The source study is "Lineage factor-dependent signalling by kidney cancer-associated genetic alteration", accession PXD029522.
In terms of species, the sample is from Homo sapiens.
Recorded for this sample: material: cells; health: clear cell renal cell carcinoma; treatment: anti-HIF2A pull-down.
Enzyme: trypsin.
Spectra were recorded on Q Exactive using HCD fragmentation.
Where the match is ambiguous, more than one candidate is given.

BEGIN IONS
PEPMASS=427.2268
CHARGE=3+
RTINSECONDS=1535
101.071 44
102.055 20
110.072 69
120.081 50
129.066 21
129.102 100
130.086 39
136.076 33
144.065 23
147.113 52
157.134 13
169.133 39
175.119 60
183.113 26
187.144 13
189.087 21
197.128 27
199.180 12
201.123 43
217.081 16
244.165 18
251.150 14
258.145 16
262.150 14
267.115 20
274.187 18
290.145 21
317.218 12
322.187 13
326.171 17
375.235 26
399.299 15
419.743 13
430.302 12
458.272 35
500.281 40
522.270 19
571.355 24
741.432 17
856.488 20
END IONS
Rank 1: GANPDHLSVLEK
Conf.: 60%
Observed mass: 1278.659 Da
Fragment annotation: 147.113 is y1 +K; 129.066 is b2 +GA; 129.102 is y1-H2O; 130.086 is y1-NH3; 258.145 is y2-H2O; 101.071 is a2; 102.055 is immonium E; 110.072 is immonium H